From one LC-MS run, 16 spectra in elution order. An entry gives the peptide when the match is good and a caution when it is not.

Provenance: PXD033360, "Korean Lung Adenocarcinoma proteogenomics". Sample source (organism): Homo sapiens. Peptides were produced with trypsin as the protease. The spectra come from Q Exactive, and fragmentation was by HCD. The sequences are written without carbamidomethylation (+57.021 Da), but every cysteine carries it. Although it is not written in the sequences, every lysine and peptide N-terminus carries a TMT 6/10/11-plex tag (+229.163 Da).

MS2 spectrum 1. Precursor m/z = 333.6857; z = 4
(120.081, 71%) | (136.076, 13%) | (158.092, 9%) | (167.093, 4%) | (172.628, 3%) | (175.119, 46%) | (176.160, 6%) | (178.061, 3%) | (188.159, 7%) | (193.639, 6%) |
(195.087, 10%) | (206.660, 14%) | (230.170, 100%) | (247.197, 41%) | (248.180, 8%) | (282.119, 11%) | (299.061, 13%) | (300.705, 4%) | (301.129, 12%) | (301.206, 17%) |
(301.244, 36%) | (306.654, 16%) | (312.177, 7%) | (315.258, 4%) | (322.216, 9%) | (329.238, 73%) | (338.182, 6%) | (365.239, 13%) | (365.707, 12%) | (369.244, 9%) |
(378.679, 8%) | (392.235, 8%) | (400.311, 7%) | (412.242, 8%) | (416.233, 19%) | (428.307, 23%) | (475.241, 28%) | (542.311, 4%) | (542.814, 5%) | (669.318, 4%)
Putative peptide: VVFSGHYHR as its M+1 isotope
Probability correct: 0.99
PTMs: only the fixed ones
Organism: Homo sapiens
Fragment ions:
120.081,immonium F
136.076,immonium Y
158.092,y1-NH3
167.093,int. GH-CO
175.119,y1
195.087,int. GH
230.170,tag ion
282.119,int. SGH
301.129,int. HY
301.244,a1
306.654,y4^2
312.177,y2
329.238,b1
378.679,y6^2
400.311,a2
428.307,b2
475.241,y3
669.318,y5

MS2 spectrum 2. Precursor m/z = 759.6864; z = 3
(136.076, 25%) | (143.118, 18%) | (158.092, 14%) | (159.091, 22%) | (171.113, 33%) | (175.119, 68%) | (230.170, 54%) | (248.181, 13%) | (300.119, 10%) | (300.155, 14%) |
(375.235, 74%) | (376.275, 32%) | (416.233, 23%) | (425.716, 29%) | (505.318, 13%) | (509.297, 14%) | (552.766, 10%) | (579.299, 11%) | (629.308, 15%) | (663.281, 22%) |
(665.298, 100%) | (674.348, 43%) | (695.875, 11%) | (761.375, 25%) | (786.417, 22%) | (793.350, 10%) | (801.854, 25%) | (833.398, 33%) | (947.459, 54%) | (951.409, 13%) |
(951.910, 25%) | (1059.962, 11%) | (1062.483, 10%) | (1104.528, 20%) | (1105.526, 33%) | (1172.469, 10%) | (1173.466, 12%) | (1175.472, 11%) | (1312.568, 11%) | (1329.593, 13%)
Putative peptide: GEYRDYSNDWSPSDTVR as its M+1 isotope
Probability correct: 0.99
PTMs: only the fixed ones
Organism: Homo sapiens
Fragment ions:
136.076,immonium Y
158.092,y1-NH3
159.091,immonium W
175.119,y1
230.170,tag ion
300.119,int. PSD
375.235,y3
416.233,b2
425.716,b5^2
579.299,b3
665.298,b9^2
674.348,y6
761.375,y7
801.854,b11^2
833.398,b5-NH3
947.459,y8
951.409,b14^2
951.910,b14^2 13C
1062.483,y9
1312.568,b9-NH3
1329.593,b9

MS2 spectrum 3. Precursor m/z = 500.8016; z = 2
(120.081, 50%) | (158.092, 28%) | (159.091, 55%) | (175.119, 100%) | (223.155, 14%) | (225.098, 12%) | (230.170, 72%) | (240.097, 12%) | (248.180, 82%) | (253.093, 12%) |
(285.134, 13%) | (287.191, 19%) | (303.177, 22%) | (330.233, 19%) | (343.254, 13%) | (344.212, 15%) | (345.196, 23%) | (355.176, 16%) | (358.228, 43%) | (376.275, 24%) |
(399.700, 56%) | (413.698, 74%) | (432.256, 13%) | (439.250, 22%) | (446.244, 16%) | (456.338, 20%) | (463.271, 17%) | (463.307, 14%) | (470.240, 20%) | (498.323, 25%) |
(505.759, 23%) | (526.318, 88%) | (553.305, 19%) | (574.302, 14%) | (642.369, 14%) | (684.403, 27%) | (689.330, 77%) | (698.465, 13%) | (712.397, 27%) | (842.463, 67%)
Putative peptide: GAPAWLR as its M+1 isotope
Probability correct: 0.95
PTMs: only the fixed ones
Organism: Homo sapiens
Fragment ions:
158.092,y1-NH3
159.091,immonium W
175.119,y1
230.170,tag ion
287.191,b1
330.233,a2
355.176,int. PAW
358.228,b2
498.323,a4
526.318,b4
642.369,y5
684.403,a5
712.397,b5

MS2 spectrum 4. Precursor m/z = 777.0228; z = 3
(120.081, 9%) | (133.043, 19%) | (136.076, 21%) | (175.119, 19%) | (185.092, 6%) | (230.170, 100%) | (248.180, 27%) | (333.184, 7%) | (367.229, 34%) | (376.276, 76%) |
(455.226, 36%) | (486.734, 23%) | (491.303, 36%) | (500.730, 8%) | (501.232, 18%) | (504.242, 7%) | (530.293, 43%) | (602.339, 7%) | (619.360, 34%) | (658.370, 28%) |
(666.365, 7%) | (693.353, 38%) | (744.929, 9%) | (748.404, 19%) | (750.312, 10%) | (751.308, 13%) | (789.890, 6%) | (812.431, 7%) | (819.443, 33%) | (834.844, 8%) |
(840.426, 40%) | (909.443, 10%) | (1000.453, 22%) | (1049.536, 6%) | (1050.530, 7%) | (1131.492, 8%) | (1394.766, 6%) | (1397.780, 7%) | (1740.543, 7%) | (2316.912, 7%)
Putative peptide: HYYFCMM[Oxidation]TEAEQDK as its M+2 isotope
Probability correct: 0.95
PTMs: oxidation on M7
Organism: Homo sapiens
Fragment ions:
120.081,immonium F
133.043,immonium C(cam)
136.076,immonium Y
230.170,tag ion
367.229,b1
376.276,y1
491.303,y2
500.730,b5^2
501.232,b5^2 13C
530.293,b2
602.339,y3-NH3
619.360,y3
693.353,b3
748.404,y4
812.431,a4
819.443,y5
840.426,b4
1000.453,b5
1049.536,y7
1131.492,b6

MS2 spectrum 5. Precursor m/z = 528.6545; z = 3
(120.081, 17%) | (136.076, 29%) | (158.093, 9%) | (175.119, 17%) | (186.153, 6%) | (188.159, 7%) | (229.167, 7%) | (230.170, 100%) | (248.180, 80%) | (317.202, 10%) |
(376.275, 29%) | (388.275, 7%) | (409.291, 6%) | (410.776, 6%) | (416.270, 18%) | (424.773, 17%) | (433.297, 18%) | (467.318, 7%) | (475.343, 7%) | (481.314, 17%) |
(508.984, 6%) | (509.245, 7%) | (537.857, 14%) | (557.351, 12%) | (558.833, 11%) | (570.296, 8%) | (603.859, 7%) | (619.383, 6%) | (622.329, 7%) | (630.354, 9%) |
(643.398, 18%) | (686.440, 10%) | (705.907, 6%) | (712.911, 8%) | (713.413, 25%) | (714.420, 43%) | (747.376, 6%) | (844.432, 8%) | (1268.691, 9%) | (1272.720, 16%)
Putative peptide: FNKLLYNGR as its M+1 isotope
Probability correct: 0.99
PTMs: only the fixed ones
Organism: Homo sapiens
Fragment ions:
120.081,immonium F
136.076,immonium Y
158.093,y1-NH3
175.119,y1
230.170,tag ion
424.773,b3^2
481.314,b4^2
509.245,y4
537.857,b5^2
603.859,y8^2
619.383,b6^2
622.329,y5

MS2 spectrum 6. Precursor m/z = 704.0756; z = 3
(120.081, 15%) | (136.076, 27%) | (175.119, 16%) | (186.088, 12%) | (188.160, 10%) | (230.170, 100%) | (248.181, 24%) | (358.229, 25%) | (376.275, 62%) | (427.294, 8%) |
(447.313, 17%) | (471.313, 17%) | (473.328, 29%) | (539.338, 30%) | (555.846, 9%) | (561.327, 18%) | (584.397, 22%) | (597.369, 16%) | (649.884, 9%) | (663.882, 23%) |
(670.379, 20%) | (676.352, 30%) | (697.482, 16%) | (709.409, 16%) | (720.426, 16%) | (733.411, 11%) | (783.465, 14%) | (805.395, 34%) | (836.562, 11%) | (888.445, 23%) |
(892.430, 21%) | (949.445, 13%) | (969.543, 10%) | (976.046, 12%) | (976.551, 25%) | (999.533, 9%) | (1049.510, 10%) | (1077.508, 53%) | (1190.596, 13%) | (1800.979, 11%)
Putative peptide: QLLLRQESELMYK as its M+1 isotope
Probability correct: 0.99
PTMs: only the fixed ones
Organism: Homo sapiens
Fragment ions:
136.076,immonium Y
230.170,tag ion
358.229,b1
376.275,y1
427.294,b5^2
471.313,b2
539.338,y2
555.846,b7^2
584.397,b3
663.882,b9^2
670.379,y3
697.482,b4
720.426,b10^2
783.465,y4
836.562,b5-NH3
999.533,y6

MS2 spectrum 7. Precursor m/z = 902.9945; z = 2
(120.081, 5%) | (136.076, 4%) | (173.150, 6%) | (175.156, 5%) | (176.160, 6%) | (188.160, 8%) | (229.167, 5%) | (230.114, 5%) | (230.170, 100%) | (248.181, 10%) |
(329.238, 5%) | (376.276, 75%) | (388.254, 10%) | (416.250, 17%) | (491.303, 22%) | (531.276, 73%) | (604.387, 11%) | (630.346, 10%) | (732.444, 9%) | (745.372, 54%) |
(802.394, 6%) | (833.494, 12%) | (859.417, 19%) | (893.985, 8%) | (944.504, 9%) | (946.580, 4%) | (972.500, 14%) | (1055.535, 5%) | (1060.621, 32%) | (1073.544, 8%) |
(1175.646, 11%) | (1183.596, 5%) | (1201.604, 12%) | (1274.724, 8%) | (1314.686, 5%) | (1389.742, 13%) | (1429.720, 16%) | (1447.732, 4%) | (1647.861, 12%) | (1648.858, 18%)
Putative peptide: WDVDGGLTQIDK
Probability correct: 0.99
PTMs: only the fixed ones
Organism: Homo sapiens
Cleavage: one end was not made by the enzyme
Fragment ions:
230.114,int. TQ
230.170,tag ion
376.276,y1
388.254,a1
416.250,b1
491.303,y2
531.276,b2
604.387,y3
630.346,b3
732.444,y4
745.372,b4
802.394,b5
833.494,y5
859.417,b6
893.985,p-H2O^2
944.504,a7
946.580,y6
972.500,b7
1055.535,b8-H2O
1060.621,y8
1073.544,b8
1175.646,y9
1183.596,b9-H2O
1201.604,b9
1274.724,y10
1314.686,b10
1389.742,y11
1429.720,b11

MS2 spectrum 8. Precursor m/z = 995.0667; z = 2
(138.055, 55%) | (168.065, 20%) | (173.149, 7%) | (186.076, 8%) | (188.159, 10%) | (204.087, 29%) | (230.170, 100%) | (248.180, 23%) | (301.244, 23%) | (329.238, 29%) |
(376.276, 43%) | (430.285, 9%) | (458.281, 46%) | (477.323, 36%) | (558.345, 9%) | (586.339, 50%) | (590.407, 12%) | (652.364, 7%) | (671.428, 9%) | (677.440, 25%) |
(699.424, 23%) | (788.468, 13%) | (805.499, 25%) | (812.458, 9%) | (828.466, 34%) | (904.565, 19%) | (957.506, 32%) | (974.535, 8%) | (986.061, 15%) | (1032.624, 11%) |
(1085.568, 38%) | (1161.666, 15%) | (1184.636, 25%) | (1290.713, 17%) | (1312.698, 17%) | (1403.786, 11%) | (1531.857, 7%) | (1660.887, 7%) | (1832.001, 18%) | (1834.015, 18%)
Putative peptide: VQ[Deamidated]QLEEQVQSLTK
Probability correct: 0.99
PTMs: deamidation on Q2
Organism: Homo sapiens
Fragment ions:
230.170,tag ion
301.244,a1
329.238,b1
376.276,y1
430.285,a2
458.281,b2
477.323,y2
558.345,a3
586.339,b3
590.407,y3
671.428,a4
677.440,y4
699.424,b4
788.468,y5-NH3
805.499,y5
828.466,b5
904.565,y6
957.506,b6
986.061,p-H2O^2
1032.624,y7
1085.568,b7
1161.666,y8
1184.636,b8
1290.713,y9
1312.698,b9
1403.786,y10
1531.857,y11
1660.887,y12

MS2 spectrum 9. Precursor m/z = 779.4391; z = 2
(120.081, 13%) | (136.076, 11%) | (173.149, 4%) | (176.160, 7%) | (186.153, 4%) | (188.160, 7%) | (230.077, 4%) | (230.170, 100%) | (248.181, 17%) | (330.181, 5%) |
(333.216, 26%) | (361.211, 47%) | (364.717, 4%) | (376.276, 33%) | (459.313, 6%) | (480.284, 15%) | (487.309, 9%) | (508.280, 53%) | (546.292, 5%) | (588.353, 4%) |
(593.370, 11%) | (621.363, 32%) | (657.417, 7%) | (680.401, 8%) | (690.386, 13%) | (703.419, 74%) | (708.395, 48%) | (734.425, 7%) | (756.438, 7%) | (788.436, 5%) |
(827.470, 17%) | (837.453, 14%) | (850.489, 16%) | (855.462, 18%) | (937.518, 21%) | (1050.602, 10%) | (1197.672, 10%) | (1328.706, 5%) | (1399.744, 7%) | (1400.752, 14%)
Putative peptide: MFLSFPT[Formyl]TK
Probability correct: 0.45
Could also be: MFLSFPTT[Formyl]K (0.40)
These differ only in where the modification sits.
Fragment ions under the best match:
120.081,immonium F
230.170,tag ion
333.216,a1
361.211,b1
376.276,y1
459.313,y2-H2O
480.284,a2
508.280,b2
588.353,y3-H2O
593.370,a3
621.363,b3
680.401,a4
690.386,b4-H2O
703.419,y4
708.395,b4
827.470,a5
837.453,b5-H2O
850.489,y5
855.462,b5
937.518,y6
1050.602,y7
1197.672,y8

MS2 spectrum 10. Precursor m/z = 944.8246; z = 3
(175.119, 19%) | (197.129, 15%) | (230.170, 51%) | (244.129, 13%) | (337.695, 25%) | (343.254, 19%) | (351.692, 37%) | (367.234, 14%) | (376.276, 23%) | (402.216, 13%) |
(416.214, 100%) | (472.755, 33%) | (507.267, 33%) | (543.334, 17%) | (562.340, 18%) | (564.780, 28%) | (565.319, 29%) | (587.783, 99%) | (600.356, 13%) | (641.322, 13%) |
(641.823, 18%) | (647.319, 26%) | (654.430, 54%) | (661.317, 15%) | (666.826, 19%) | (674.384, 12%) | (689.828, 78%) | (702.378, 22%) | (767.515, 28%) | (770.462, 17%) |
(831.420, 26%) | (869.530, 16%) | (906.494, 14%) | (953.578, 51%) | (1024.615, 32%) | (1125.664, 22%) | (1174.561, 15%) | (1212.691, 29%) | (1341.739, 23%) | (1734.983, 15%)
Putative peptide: TFSHELS[Formyl]DFGLESTAGEIPVVAIR
Probability correct: 0.85
PTMs: formylation on S7
Organism: Homo sapiens
Fragment ions:
175.119,y1
197.129,int. PV
230.170,tag ion
351.692,b4^2
367.234,int. PVVA
416.214,b5^2
472.755,b6^2
565.319,b3
587.783,b8^2
654.430,y6
661.317,b9^2
674.384,a4
689.828,b10^2
702.378,b4
767.515,y7
831.420,b5
953.578,y9
1024.615,y10
1125.664,y11
1174.561,b8
1212.691,y12
1341.739,y13

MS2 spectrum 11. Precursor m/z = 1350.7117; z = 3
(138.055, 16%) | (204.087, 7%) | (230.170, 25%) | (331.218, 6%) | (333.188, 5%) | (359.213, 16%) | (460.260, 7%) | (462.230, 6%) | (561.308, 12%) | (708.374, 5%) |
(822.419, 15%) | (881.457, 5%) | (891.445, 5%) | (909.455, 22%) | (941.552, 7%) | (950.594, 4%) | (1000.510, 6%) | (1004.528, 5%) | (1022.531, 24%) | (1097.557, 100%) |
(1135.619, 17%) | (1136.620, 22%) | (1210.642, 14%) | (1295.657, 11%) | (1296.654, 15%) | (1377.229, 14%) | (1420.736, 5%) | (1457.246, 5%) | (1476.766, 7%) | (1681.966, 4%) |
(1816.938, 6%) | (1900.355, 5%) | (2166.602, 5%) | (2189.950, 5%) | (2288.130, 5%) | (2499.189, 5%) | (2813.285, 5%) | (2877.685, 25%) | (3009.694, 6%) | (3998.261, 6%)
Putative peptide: ETTFNSLLCPSGGEVSEELSLKLPPNVVEESAR as its M+3 isotope
Probability correct: 0.90
PTMs: only the fixed ones
Organism: Homo sapiens
Fragment ions:
230.170,tag ion
331.218,a1
333.188,y3
359.213,b1
460.260,b2
462.230,y4
561.308,b3
708.374,b4
822.419,b5
881.457,a6
891.445,b6-H2O
909.455,b6
1000.510,y9
1004.528,b7-H2O
1022.531,b7
1097.557,y10
1135.619,b8
1136.620,b8 13C
1210.642,y11
1295.657,b9
1296.654,b9 13C

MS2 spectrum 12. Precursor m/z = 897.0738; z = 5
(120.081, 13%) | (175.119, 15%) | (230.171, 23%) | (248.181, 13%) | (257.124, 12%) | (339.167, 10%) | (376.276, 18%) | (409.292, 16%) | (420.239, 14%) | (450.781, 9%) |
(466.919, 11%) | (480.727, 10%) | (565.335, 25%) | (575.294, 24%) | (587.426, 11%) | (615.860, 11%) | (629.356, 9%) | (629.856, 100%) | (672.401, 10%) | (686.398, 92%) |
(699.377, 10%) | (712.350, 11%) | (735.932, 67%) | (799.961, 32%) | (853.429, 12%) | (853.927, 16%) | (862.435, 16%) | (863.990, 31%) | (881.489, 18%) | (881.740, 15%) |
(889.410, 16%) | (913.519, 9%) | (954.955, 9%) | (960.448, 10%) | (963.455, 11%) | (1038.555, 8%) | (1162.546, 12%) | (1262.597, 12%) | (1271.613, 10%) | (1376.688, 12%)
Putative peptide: KPSETQELVQQVLSLATQDSDNPDLRDRGYIYWR as its M+2 isotope
Probability correct: 0.90
PTMs: only the fixed ones
Organism: Homo sapiens
Fragment ions:
175.119,y1
230.171,tag ion
257.124,int. QQ
450.781,b4^2
565.335,b6^2
575.294,y13^3
587.426,b1
629.856,b7^2
686.398,b8^2
699.377,y10^2
735.932,b9^2
799.961,b10^2
853.429,y13-H2O^2
853.927,y13-NH3^2
862.435,y13^2
863.990,b11^2
913.519,b12^2
954.955,y15-NH3^2
1162.546,y19-NH3^2
1262.597,y21-NH3^2

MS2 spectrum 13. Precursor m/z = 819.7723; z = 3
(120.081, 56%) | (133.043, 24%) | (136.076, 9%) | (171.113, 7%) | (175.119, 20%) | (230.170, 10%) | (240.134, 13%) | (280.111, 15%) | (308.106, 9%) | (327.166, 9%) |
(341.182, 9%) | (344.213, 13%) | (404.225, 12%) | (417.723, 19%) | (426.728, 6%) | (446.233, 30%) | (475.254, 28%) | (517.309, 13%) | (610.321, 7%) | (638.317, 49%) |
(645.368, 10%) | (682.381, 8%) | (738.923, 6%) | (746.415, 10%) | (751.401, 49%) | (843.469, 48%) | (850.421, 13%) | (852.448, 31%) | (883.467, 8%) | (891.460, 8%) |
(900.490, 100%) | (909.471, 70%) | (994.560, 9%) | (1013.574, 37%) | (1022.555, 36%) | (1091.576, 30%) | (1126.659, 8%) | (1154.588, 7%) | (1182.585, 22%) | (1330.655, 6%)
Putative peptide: NMYLTGLCFLLGPTQLTQR as its M+2 isotope
Probability correct: 0.99
PTMs: only the fixed ones
Organism: Homo sapiens
Fragment ions:
120.081,immonium F
133.043,immonium C(cam)
136.076,immonium Y
171.113,int. GL
175.119,y1
230.170,tag ion
280.111,int. CF-CO
308.106,int. CF
327.166,int. PTQ
344.213,b1
404.225,y3
475.254,b2
517.309,y4
610.321,a3
638.317,b3
645.368,y5
746.415,y6
751.401,b4
843.469,y7
852.448,b5
883.467,y8-NH3
891.460,b6-H2O
900.490,y8
909.471,b6
994.560,a7
1013.574,y9
1022.555,b7
1126.659,y10
1154.588,a8
1182.585,b8

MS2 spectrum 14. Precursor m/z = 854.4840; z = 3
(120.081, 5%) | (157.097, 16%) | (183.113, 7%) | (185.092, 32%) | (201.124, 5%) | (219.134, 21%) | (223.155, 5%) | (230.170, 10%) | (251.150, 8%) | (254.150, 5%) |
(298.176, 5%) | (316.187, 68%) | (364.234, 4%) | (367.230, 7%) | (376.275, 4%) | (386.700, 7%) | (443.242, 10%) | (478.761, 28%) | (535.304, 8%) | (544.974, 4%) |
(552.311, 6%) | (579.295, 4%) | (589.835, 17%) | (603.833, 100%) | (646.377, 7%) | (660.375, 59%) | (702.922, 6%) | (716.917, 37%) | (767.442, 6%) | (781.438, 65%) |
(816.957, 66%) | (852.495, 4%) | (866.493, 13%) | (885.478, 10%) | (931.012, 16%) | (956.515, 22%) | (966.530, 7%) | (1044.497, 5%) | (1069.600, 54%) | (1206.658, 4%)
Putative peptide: HGQYGLALHLIEAVEAISLPSL as its M+1 isotope
Probability correct: 0.99
PTMs: only the fixed ones
Organism: Homo sapiens
Fragment ions:
157.097,int. PS-CO
185.092,int. PS
201.124,y2-H2O
219.134,y2
223.155,int. LH-CO
230.170,tag ion
251.150,int. LH
298.176,y3-H2O
316.187,y3
364.234,int. LHL
367.230,b1
386.700,b5^2
443.242,b6^2
478.761,b7^2
535.304,b8^2
552.311,b3
603.833,b9^2
660.375,b10^2
716.917,b11^2
781.438,b12^2
816.957,b13^2
866.493,b14^2
885.478,b6
931.012,b15^2
956.515,b7
966.530,b16^2
1069.600,b8
1206.658,b9

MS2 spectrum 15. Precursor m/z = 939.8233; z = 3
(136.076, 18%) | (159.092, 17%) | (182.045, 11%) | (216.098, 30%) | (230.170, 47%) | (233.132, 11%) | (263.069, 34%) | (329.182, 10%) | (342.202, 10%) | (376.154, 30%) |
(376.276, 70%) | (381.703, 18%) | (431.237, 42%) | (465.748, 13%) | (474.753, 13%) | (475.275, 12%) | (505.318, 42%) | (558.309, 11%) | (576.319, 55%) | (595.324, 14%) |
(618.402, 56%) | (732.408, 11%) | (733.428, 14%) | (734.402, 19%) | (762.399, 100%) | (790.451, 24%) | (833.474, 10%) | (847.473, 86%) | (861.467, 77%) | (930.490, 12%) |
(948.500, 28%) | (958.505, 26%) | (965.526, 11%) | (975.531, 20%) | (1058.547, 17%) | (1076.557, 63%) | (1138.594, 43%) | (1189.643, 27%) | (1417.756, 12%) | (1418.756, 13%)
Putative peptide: SGTTWVSQILDM[Oxidation]IYQGGDLEK as its M+2 isotope
Probability correct: 0.99
PTMs: oxidation on M12
Fragment ions:
136.076,immonium Y
159.092,immonium W
216.098,int. SQ
230.170,tag ion
263.069,int. DM[Oxidation]
329.182,int. SQI
342.202,int. ILD
376.154,int. LDM[Oxidation]
376.276,y1
475.275,b3
505.318,y2
558.309,b4-H2O
576.319,b4
618.402,y3
733.428,y4
734.402,a5
762.399,b5
790.451,y5
833.474,a6
847.473,y6
861.467,b6
930.490,b7-H2O
948.500,b7
958.505,y7-NH3
975.531,y7
1058.547,b8-H2O
1076.557,b8
1138.594,y8
1189.643,b9
1417.756,b11
1418.756,b11 13C

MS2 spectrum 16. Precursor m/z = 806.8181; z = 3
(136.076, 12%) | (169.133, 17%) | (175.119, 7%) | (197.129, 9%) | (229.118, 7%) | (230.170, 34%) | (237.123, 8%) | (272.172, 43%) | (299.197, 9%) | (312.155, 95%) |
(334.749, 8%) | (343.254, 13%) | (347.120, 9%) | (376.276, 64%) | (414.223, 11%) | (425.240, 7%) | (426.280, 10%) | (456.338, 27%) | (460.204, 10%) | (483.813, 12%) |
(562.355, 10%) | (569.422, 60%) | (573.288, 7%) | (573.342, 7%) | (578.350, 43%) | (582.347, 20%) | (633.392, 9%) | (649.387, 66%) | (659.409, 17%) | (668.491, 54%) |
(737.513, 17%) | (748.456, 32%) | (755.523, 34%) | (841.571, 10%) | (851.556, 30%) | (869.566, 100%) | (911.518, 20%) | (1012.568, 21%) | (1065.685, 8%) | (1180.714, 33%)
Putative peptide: LLIVSNPVDILTYVAW[Oxidation]K
Probability correct: 0.60
Could also be: LIIVSNPVDILTYVAW[Oxidation]K (0.15)
Mass alone cannot separate the I and L versions.
Fragment ions under the best match:
136.076,immonium Y
169.133,int. PV-CO
197.129,int. PV
229.118,int. DI
230.170,tag ion
312.155,int. PVD
343.254,b1
376.276,y1
425.240,int. PVDI
456.338,b2
569.422,b3
578.350,y2
649.387,y3
668.491,b4
737.513,b5-H2O
748.456,y4
755.523,b5
841.571,a6
851.556,b6-H2O
869.566,b6
911.518,y5
1012.568,y6
1065.685,b8
1180.714,b9